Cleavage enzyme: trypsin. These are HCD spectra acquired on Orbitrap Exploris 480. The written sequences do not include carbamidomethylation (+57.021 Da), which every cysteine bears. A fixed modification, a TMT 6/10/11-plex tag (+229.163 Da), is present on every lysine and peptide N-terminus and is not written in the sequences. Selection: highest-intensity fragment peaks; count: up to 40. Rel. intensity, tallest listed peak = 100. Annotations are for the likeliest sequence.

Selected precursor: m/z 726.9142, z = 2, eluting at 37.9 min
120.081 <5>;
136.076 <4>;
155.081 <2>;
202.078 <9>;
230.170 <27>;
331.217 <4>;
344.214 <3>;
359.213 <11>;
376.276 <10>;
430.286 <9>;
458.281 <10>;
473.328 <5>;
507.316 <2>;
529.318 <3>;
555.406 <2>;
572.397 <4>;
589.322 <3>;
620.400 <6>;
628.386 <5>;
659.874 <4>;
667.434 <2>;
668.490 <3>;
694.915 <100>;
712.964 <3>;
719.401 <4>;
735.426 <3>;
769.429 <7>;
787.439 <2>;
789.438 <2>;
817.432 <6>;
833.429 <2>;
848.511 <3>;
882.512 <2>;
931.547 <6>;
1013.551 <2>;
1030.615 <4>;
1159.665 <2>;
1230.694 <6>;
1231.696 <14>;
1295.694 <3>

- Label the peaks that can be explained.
  376.276 y1+, 507.316 y2+, 620.400 y3+, 735.426 y4+, 848.511 y5+, 359.213 b1+, 458.281 b2+, 833.429 b5+, 931.547 y6-CH4SO+, 1030.615 y7-CH4SO+, 769.429 b5-CH4SO+, 882.512 b6-CH4SO+, 1013.551 b7-CH4SO+, 331.217 a1+, 430.286 a2+, 694.915 precursor-CH4SO++, 230.170 whole tag

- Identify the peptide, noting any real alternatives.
  - EVM(+15.99)LDLMK [99%]

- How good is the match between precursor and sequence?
  With a calculated m/z of 726.9140, the error comes to +0.3 ppm.